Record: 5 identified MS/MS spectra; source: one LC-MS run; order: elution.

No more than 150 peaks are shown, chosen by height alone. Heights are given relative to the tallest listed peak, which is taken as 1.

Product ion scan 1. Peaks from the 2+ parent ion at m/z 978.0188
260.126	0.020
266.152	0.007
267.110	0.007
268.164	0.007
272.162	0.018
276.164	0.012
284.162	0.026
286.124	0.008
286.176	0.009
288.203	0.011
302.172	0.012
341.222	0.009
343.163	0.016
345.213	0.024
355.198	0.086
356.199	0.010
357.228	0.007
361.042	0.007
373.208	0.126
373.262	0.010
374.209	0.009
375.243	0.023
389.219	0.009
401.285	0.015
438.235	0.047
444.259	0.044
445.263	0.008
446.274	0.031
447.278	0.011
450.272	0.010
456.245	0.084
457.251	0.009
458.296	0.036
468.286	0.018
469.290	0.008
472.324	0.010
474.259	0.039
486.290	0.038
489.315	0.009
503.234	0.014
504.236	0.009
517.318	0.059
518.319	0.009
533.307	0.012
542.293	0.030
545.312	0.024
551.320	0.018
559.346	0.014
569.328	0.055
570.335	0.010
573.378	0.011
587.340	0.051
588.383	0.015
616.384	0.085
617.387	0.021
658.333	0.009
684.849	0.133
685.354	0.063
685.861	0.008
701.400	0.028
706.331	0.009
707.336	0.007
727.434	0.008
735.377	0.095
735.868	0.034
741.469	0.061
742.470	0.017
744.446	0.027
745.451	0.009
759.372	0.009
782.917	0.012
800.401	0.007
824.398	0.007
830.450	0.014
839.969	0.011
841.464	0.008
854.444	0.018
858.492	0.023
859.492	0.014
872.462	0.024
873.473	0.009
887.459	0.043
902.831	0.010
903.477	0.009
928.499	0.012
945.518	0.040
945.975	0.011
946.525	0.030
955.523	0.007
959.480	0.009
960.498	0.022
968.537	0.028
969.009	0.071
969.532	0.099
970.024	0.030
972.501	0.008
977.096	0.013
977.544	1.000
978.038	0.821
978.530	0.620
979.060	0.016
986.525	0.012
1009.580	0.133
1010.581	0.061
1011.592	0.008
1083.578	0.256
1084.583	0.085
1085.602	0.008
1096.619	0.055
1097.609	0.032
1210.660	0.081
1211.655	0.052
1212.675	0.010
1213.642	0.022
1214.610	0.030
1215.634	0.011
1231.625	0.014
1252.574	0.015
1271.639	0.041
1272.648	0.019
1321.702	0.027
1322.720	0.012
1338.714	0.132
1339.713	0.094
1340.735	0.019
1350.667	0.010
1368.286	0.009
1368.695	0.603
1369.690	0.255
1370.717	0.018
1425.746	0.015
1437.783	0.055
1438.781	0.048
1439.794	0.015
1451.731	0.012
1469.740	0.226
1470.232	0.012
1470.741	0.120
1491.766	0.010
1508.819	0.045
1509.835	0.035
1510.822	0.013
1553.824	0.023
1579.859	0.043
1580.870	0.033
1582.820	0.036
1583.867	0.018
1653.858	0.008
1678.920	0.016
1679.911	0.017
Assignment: ITSAITPGMPVGEGVTPATR, probability 99%
Formula: C84H143N23O28S | Backbone bonds with an ion: 14 of 19
Interpreted peaks: 276.16 y2, 444.26 y4, 545.31 y5, 701.40 y7, 830.45 y8, 887.46 y9, 986.53 y10, 1083.58 y11, 542.29 y11(2+), 1214.61 y12, 1271.64 y13, 1368.70 y14, 684.85 y14(2+), 1469.74 y15, 735.38 y15(2+), 1582.82 y16, 1653.86 y17, 302.17 b3, 373.21 b4, 486.29 b5, 587.34 b6, 872.46 b9, 1350.67 y14-H2O, 1451.73 y15-H2O, 782.92 y16-H2O(2+), 284.16 b3-H2O, 355.20 b4-H2O, 468.29 b5-H2O, 569.33 b6-H2O, 854.44 b9-H2O, 345.21 a4, 458.30 a5, 559.35 a6, 969.01 p-H2O(2+), 260.13 TSA internal, 268.16 AIT-H2O internal, 272.16 SAI internal, 286.12 PGM internal, 286.18 AIT internal, 343.16 VGEG internal, 356.20 b4-H2O 13C, 374.21 b4 13C, 445.26 y4 13C, 469.29 b5-H2O 13C, 570.34 b6-H2O 13C, 685.35 y14(2+) 13C, 685.86 y14(2+) 13C2, 873.47 b9 13C, 1084.58 y11 13C, 1272.65 y13 13C, 1369.69 y14 13C, 1470.74 y15 13C

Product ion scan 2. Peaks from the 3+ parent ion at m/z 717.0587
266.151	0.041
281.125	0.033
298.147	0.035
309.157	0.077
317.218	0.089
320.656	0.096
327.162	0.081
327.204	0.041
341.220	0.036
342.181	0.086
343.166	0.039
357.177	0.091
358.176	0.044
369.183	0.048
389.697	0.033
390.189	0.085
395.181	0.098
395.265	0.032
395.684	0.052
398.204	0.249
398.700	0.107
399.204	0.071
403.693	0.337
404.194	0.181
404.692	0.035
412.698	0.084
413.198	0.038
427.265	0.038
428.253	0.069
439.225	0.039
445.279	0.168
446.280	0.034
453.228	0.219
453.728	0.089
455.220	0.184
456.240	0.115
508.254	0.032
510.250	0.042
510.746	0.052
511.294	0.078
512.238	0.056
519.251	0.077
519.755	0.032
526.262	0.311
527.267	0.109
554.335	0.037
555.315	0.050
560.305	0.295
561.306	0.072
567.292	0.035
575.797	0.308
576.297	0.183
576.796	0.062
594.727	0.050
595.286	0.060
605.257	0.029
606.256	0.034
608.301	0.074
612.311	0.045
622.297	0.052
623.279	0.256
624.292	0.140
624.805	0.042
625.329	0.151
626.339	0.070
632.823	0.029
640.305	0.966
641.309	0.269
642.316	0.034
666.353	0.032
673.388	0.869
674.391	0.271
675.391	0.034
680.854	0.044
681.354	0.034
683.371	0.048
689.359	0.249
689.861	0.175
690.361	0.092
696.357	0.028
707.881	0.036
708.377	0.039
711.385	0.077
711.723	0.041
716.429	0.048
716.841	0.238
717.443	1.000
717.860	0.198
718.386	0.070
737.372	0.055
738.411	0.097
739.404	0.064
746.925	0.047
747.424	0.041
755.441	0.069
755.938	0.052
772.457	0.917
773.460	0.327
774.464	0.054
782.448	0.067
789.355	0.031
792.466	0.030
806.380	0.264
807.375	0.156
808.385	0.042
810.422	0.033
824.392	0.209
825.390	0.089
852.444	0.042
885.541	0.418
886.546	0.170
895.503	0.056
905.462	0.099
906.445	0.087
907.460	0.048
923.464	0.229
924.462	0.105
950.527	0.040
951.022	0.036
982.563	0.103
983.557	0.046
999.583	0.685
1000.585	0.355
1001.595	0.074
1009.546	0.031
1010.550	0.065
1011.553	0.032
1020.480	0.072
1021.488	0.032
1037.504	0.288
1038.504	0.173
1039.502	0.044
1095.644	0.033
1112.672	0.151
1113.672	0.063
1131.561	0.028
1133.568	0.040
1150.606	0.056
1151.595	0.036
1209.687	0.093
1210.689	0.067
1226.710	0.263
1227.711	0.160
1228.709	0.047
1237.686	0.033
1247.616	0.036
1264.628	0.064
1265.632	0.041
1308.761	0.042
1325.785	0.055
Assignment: PTQQANPSVNLNLVLDQVAK, probability 99%
Formula: C93H157N27O31 | Backbone bonds with an ion: 13 of 19
Interpreted peaks: 317.22 y3, 445.28 y4, 560.31 y5, 673.39 y6, 772.46 y7, 885.54 y8, 999.58 y9, 1112.67 y10, 1226.71 y11, 1325.79 y12, 755.44 y14(2+), 455.22 b4, 526.26 b5, 640.31 b6, 824.39 b8, 923.46 b9, 1037.50 b10, 1264.63 b12, 427.27 y4-H2O, 428.25 y4-NH3, 982.56 y9-NH3, 1095.64 y10-NH3, 1209.69 y11-NH3, 1308.76 y12-NH3, 746.93 y14-NH3(2+), 309.16 b3-H2O, 508.25 b5-H2O, 622.30 b6-H2O, 623.28 b6-NH3, 806.38 b8-H2O, 1020.48 b10-NH3, 1133.57 b11-NH3, 612.31 a6, 711.39 p-NH3(3+), 327.20 VNL internal, 341.22 LNL internal, 357.18 LDQ internal, 398.20 NPSV internal, 625.33 PSVNLN internal, 399.20 NPSV internal 13C, 446.28 y4 13C, 527.27 b5 13C, 561.31 y5 13C, 641.31 b6 13C, 642.32 b6 13C2, 674.39 y6 13C, 675.39 y6 13C2, 711.72 p-NH3(3+) 13C, 747.42 y14-NH3(2+) 13C, 755.94 y14(2+) 13C, 773.46 y7 13C, 774.46 y7 13C2, 825.39 b8 13C, 886.55 y8 13C, 924.46 b9 13C, 983.56 y9-NH3 13C, 1000.59 y9 13C, 1001.60 y9 13C2, 1021.49 b10-NH3 13C, 1038.50 b10 13C, 1039.50 b10 13C2, 1113.67 y10 13C, 1210.69 y11-NH3 13C, 1227.71 y11 13C, 1228.71 y11 13C2, 1265.63 b12 13C

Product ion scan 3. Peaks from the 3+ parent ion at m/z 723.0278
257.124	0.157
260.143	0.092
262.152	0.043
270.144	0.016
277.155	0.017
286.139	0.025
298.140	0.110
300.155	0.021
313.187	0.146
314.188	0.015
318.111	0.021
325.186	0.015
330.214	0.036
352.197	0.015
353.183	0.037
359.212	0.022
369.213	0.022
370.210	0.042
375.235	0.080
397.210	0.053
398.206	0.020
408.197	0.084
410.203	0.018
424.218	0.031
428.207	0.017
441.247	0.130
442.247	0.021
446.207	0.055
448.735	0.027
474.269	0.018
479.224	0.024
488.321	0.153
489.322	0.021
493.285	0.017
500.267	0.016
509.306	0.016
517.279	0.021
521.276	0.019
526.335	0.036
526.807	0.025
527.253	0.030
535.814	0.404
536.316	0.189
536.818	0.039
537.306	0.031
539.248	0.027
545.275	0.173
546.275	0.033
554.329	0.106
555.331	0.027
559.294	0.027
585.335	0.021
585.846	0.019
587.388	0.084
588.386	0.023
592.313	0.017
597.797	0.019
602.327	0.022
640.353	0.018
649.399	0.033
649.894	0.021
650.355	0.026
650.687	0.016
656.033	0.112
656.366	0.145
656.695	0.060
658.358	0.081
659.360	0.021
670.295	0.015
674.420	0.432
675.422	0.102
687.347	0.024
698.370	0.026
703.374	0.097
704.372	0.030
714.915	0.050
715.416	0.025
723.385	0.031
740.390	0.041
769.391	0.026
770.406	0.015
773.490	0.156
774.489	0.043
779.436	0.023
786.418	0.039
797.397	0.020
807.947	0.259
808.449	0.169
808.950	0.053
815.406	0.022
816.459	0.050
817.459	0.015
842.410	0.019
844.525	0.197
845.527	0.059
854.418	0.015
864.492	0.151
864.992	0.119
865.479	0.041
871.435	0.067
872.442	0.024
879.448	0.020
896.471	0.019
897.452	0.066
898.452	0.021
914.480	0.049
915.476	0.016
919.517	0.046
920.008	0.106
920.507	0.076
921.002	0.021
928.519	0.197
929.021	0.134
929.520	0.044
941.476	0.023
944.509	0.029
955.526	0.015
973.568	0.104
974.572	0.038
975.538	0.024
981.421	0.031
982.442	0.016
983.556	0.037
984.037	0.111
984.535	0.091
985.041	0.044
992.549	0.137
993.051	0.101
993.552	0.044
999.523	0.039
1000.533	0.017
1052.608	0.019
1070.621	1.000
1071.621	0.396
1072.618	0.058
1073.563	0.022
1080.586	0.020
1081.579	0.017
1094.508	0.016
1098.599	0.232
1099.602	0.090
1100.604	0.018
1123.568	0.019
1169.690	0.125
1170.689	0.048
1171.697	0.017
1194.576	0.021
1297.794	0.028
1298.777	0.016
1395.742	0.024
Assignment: VADPAGGSYYLEQLTQDIAR, probability 90%
Formula: C95H147N25O33 | Backbone bonds with an ion: 8 of 19
Interpreted peaks: 474.27 y4, 602.33 y5, 703.37 y6, 352.20 y6(2+), 816.46 y7, 944.51 y8, 1073.56 y9, 941.48 y17(2+), 286.14 b3, 981.42 b10, 1094.51 b11, 704.37 y6 13C, 817.46 y7 13C
Another precursor seems to contribute: AIQQLGEMKVPEAVSVLLSR [z=3] - 262.15 y2, 313.19 b3, 375.24 y3, 441.25 b4, 488.32 y4, 554.33 b5, 587.39 y5, 674.42 y6, 740.39 b7, 773.49 y7, 844.53 y8, 871.44 b8, 973.57 y9, 1070.62 y10, 1098.60 b10, 1169.69 y11

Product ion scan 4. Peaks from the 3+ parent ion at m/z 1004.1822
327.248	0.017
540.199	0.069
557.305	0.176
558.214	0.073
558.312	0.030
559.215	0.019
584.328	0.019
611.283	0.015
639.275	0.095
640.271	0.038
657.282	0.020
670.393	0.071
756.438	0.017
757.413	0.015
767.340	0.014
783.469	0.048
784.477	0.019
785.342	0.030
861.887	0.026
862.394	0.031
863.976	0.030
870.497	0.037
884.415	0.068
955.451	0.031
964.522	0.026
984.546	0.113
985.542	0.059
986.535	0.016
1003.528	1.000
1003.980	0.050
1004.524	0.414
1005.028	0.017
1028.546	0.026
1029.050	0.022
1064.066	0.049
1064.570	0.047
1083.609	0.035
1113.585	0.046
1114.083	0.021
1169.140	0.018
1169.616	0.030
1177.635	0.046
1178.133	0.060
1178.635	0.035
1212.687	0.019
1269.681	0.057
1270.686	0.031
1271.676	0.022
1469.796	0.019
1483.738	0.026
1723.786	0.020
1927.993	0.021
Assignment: [Gln->pyro-Glu]-QSGSNTVQVAESIKESLGEVNSLLPEGVR, probability 99%
Formula: C127H212N36O48 | Backbone bonds with an ion: 14 of 28
Interpreted peaks: 557.31 y5, 670.39 y6, 783.47 y7, 870.50 y8, 984.55 y9, 1083.61 y10, 1269.68 y12, 1469.80 y14, 863.98 y16(2+), 1028.55 y19(2+), 1064.07 y20(2+), 1113.59 y21(2+), 1177.64 y22(2+), 558.21 b6, 657.28 b7, 785.34 b8, 884.42 b9, 955.45 b10, 1169.14 y22-NH3(2+), 540.20 b6-H2O, 639.28 b7-H2O, 767.34 b8-H2O, 558.31 y5 13C, 559.22 b6 13C, 784.48 y7 13C, 985.54 y9 13C, 1029.05 y19(2+) 13C, 1064.57 y20(2+) 13C, 1114.08 y21(2+) 13C, 1178.13 y22(2+) 13C, 1178.64 y22(2+) 13C2, 1270.69 y12 13C

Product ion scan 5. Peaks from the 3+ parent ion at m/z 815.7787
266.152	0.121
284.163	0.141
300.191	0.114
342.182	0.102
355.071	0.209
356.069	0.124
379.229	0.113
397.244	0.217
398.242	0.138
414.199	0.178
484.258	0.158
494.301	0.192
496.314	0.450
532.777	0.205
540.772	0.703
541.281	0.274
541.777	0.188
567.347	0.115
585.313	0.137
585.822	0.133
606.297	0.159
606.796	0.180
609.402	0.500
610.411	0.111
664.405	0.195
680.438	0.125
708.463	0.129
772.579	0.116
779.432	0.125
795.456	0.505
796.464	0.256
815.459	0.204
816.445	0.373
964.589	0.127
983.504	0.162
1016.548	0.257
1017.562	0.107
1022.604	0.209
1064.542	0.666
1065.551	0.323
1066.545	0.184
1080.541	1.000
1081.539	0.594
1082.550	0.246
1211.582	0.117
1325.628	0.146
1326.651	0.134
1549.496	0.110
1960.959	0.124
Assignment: LVPVSLVIADINMPGM[Oxidation]DGITFVK, probability 85%
Formula: C111H185N25O32S2 | Backbone bonds with an ion: 10 of 22
Interpreted peaks: 494.30 y4, 664.41 y6, 779.43 y7, 983.50 y9, 1080.54 y10, 540.77 y10(2+), 1211.58 y11, 606.30 y11(2+), 1325.63 y12, 496.31 b5, 609.40 b6, 708.46 b7, 1016.55 y10-CH4SO, 266.15 PVS-H2O internal, 284.16 PVS internal, 300.19 VSL internal, 397.24 PVSL internal, 414.20 ADIN internal, 606.80 y11(2+) 13C, 1081.54 y10 13C, 1082.55 y10 13C2

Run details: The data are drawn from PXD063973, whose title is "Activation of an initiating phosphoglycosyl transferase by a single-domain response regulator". Sample: Myxococcus xanthus DK 1622. Proteins were cut into peptides with trypsin. Fragmentation: HCD; instrument: Orbitrap Exploris 480.